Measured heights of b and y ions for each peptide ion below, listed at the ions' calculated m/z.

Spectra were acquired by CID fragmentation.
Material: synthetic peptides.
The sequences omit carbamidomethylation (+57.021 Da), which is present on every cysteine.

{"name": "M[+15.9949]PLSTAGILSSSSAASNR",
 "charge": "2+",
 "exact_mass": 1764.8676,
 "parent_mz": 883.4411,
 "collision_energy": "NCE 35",
 "peak_mz": [289.162, 358.180, 376.194, 445.212, 447.231, 490.244, 518.268, 546.259, 575.297, 605.300, 617.296, 661.339, 674.318, 692.332, 704.855, 761.397, 779.364, 787.402, 866.396, 900.486, 979.480, 987.518, 1074.550, 1092.564, 1149.586, 1161.582, 1220.623, 1248.614, 1319.651, 1321.671, 1390.688, 1408.703, 1477.720, 1521.787, 1591.763, 1618.839],
 "relInt": [1, 7, 7, 3, 12, 4, 11, 3, 7, 17, 10, 3, 5, 21, 3, 14, 31, 19, 100, 16, 66, 16, 10, 12, 44, 12, 18, 2, 5, 14, 8, 20, 2, 2, 1, 1],
 "ann": ["y2", "b3", "y3", "b4", "y4", "y10++", "y5", "b5", "y12++", "y6", "b6", "y14++", "b7", "y7", "y15++", "y16++", "y8", "b8", "y9", "b9", "y10", "b10", "b11", "y11", "y12", "b12", "y13", "b13", "b14", "y14", "b15", "y15", "b16", "y16", "b17", "y17"]}

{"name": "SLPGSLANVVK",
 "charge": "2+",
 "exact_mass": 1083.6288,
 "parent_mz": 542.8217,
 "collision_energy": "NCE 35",
 "peak_mz": [201.123, 246.181, 298.176, 322.211, 345.250, 355.198, 365.727, 394.237, 442.230, 442.764, 459.293, 499.306, 530.330, 555.314, 626.351, 643.414, 730.446, 740.394, 787.467, 839.462, 884.520, 938.531, 997.604],
 "relInt": [1, 1, 1, 1, 1, 1, 1, 1, 1, 100, 1, 1, 1, 1, 1, 1, 1, 1, 1, 1, 9, 1, 1],
 "ann": ["b2", "y2", "b3", "y6++", "y3", "b4", "y7++", "y8++", "b5", "y9++", "y4", "y10++", "y5", "b6", "b7", "y6", "y7", "b8", "y8", "b9", "y9", "b10", "y10"]}

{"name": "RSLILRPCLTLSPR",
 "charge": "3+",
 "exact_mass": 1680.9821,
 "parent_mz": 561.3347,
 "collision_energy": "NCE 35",
 "peak_mz": [175.119, 179.116, 180.106, 244.140, 272.172, 287.171, 292.200, 357.224, 359.204, 370.250, 423.729, 470.309, 472.255, 472.288, 550.306, 555.334, 573.336, 583.393, 605.858, 606.848, 662.400, 663.390, 686.420, 705.916, 719.932, 739.494, 754.443, 763.448, 836.547, 846.450, 943.503, 1210.709, 1323.793],
 "relInt": [5, 1, 1, 2, 5, 1, 1, 3, 6, 16, 2, 16, 17, 17, 13, 100, 14, 10, 4, 7, 15, 14, 11, 46, 25, 7, 18, 64, 1, 4, 22, 1, 1],
 "ann": ["y1", "b3++", "y3++", "b2", "y2", "y5++", "b5++", "b3", "y3", "b6++", "y7++", "b4", "y8++", "y4", "y9++", "b9++", "y5", "b5", "b10++", "y10++", "b11++", "y11++", "y6", "b12++", "y12++", "b6", "b13++", "y13++", "b7", "y7", "y8", "b10", "b11"]}